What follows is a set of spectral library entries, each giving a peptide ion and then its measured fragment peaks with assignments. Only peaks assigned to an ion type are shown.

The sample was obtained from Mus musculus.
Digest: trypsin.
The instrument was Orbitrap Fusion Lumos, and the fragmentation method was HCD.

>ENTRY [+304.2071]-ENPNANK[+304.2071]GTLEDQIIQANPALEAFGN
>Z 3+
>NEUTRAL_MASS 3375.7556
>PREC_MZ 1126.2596
m/z (Th) | rel. int. % | assignment
120.0805 | 19 | Imm-F
141.1021 | 12 | internal PA-CO
169.0968 | 50 | internal PA
190.0831 | 15 | y2
242.1500 | 15 | internal QI
244.0925 | 17 | internal DQ
282.1811 | 30 | internal PAL
283.1405 | 20 | internal PNA
337.1510 | 21 | y3
411.2249 | 28 | internal PALE
434.2566 | 33 | b1
482.2609 | 21 | internal PALEA
548.3009 | 42 | b2
688.8915 | 58 | b7^2
767.9237 | 27 | b9^2
818.3989 | 28 | y8
824.4731 | 24 | b10^2
946.5101 | 84 | b12^2
1002.0248 | 20 | b13-NH3^2
1010.5361 | 100 | b13^2
1058.0704 | 16 | b14-H2O^2
1067.0757 | 77 | b14^2
1123.6180 | 56 | b15^2
1187.6427 | 17 | b16^2
1188.1500 | 28 | b16^2 M+1
END
Conf.: 99%

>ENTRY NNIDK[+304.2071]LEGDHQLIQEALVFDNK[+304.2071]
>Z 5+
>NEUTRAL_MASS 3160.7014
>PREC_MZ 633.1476
m/z (Th) | rel. int. % | assignment
101.0711 | 9 | Imm-Q
102.0551 | 10 | Imm-E
110.0715 | 6 | Imm-H
120.0809 | 100 | Imm-F
212.0667 | 15 | b2-NH3
229.0935 | 36 | b2
235.1081 | 10 | internal FD-CO
242.1501 | 8 | internal QL
258.1091 | 17 | internal QE
263.1033 | 15 | internal FD
305.2149 | 41 | intact tag
329.1459 | 14 | internal QEA
342.1779 | 12 | b3
445.2577 | 5 | b5^2
451.3207 | 48 | y1
548.3372 | 25 | y2-NH3
565.3640 | 68 | y2
661.4234 | 9 | internal IDK[+304.2071]
663.3648 | 15 | y3-NH3
680.3912 | 60 | y3
684.6949 | 7 | b15^3
720.8762 | 9 | b10^2
776.3894 | 9 | b11-NH3^2
784.9040 | 39 | b11^2
810.4339 | 9 | y4-NH3
827.4575 | 44 | y4
832.9341 | 16 | b12-NH3^2
841.4470 | 63 | b12^2
889.4789 | 12 | b13-NH3^2
897.9890 | 47 | b13^2
962.0169 | 19 | b14^2
1026.5396 | 18 | b15^2
1062.0583 | 13 | b16^2
END
Conf.: 99%

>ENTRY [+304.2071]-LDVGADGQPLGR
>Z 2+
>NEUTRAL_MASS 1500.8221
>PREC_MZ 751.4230
m/z (Th) | rel. int. % | assignment
158.0923 | 3 | y1-NH3
175.1192 | 14 | y1
183.1495 | 4 | internal PL-CO
211.1445 | 5 | internal PL
232.1420 | 3 | y2
305.2151 | 18 | intact tag
390.3041 | 7 | a1
418.2994 | 11 | b1
425.2521 | 16 | y4-NH3
442.2786 | 13 | y4
533.3268 | 27 | b2
627.3586 | 100 | y6
632.3959 | 9 | b3
689.4184 | 7 | b4
760.4592 | 6 | b5
870.4455 | 13 | y9
875.4813 | 20 | b6
932.5027 | 4 | b7
969.5126 | 53 | y10
1060.5621 | 13 | b8
1084.5392 | 15 | y11
END
Conf.: 99%

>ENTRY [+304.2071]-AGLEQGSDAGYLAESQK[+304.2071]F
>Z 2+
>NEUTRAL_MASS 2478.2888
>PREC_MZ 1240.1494
m/z (Th) | rel. int. % | assignment
274.1030 | 10 | internal SDA
305.2142 | 54 | intact tag
348.2579 | 27 | a1
376.2511 | 100 | b1
433.2734 | 67 | b2
518.3621 | 40 | a3
546.3582 | 57 | b3
598.3883 | 51 | y2
647.4077 | 27 | a4
675.3994 | 78 | b4
803.4576 | 39 | b5
813.4780 | 55 | y4
860.4794 | 28 | b6
929.5096 | 12 | b7-H2O
942.5225 | 16 | y5
947.5150 | 20 | b7
1013.5562 | 43 | y6
1062.5377 | 43 | b8
1126.6464 | 24 | y7
1133.5739 | 23 | b9
1190.5968 | 23 | b10
1346.7295 | 15 | y9
1353.6576 | 22 | b11
1466.7361 | 13 | b12
END
Conf.: 99%